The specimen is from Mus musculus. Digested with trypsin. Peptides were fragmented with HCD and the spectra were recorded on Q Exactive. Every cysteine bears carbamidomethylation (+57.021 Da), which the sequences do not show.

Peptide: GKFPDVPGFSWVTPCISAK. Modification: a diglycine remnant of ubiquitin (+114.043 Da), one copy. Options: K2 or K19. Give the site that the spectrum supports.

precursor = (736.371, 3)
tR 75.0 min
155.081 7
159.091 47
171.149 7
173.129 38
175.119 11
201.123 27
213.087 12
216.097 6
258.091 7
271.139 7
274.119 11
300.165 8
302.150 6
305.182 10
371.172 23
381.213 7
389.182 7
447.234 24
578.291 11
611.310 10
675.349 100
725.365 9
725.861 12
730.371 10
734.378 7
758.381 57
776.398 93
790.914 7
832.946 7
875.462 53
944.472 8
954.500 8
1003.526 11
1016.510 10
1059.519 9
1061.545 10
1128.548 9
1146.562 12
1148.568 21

Agreement with y6 at 675.349, y7 at 776.398 and y8 at 875.462 is found for K2 but not for K19. So it is K2: GK[+114.0429]FPDVPGFSWVTPCISAK.

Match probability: 99%
What each peak is: 155.08 is int(PG), 159.09 is immonium W, 201.12 is y2-NH3, 213.09 is int(PD), 258.09 is int(PC), 274.12 is int(SW), 300.17 is b2, 302.15 is int(PGF), 305.18 is y3, 371.17 is int(PCI), 389.18 is int(PGFS), 447.23 is b3, 578.29 is y5, 675.35 is y6, 725.37 is y13++, 725.86 is y13++ M+1, 730.37 is p-H2O+++, 758.38 is b6, 776.40 is y7, 875.46 is y8, 1059.52 is b9, 1061.55 is y9, 1128.55 is b10-H2O, 1146.56 is b10, 1148.57 is y10